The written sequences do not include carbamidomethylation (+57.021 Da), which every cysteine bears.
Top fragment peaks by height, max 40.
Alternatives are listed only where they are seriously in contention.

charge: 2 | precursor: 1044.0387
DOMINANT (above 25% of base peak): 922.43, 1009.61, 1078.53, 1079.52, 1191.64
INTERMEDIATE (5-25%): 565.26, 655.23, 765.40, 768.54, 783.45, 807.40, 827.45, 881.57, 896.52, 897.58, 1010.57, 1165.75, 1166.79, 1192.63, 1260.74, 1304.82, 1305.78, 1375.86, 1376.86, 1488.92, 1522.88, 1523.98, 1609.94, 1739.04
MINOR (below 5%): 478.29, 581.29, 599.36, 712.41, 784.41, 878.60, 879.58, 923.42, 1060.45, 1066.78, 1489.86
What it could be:
1. ELQDIIAILGVDELSESDK (confidence 99%)
PTMs: none
Calculated mass: 2086.0681 Da
Precursor mass error: -2.5 ppm
Explained intensity: 93%
Protein: ATP synthase subunit beta (atpD, Q601Z5)
Location: 375-393
Matched peaks: y4 478.29, y5 565.26, b5-H2O 581.29, b5 599.36, b6 712.41, b7-H2O 765.40, b7 783.45, b7+i 784.41, y7 807.40, b8-H2O 878.60, b8 896.52, b8+i 897.58, y8 922.43, y8+i 923.42, b9 1009.61, b9+i 1010.57, y10-H2O 1060.45, b10 1066.78, y10 1078.53, y10+i 1079.52, b11 1165.75, b11+i 1166.79, y11 1191.64, y11+i 1192.63, y12 1304.82, y12+i 1305.78, y13 1375.86, y13+i 1376.86, y14 1488.92, y14+i 1489.86, b14 1522.88, b14+i 1523.98, b15 1609.94, b16 1739.04

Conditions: Species listed for the study: Mesomycoplasma hyopneumoniae 232 and Mycoplasma feriruminatoris. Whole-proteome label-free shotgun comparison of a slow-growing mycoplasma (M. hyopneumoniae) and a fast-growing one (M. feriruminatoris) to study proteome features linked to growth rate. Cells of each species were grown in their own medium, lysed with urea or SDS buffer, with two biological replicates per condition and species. Sample details: strain: 232; material: cells; medium: Hayflick medium without glucose with 0.5% sodium pyruvate; time: 48 h growth. The digest was prepared with trypsin. Instrument = LTQ Orbitrap Velos; fragmentation = CID. Fragments were measured at unit resolution, so match them within 0.5 m/z.